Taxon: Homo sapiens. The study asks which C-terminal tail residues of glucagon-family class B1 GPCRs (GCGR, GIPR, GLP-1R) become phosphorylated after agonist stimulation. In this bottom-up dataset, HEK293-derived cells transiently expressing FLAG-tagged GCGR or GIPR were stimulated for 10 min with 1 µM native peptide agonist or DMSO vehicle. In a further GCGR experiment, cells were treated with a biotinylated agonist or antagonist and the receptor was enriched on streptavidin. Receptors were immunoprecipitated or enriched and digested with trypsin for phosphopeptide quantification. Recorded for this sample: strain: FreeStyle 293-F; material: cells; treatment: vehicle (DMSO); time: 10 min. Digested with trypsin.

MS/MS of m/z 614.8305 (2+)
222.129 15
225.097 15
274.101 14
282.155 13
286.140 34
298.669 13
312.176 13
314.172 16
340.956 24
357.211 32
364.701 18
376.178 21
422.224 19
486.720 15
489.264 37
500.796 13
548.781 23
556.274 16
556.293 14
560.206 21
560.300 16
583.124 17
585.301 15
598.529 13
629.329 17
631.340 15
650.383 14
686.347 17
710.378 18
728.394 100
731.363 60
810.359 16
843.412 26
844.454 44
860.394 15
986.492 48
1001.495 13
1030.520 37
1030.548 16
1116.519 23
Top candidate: VVDALGNAID[Carbamidomethyl]GK
Conf.: 70%
Assignments: 286.140 -> internal VDA, 314.172 -> b3, 376.178 -> y3, 489.264 -> y4, 556.293 -> y11-H2O++, 560.300 -> y5, 731.363 -> y7, 844.454 -> y8, 1030.520 -> y10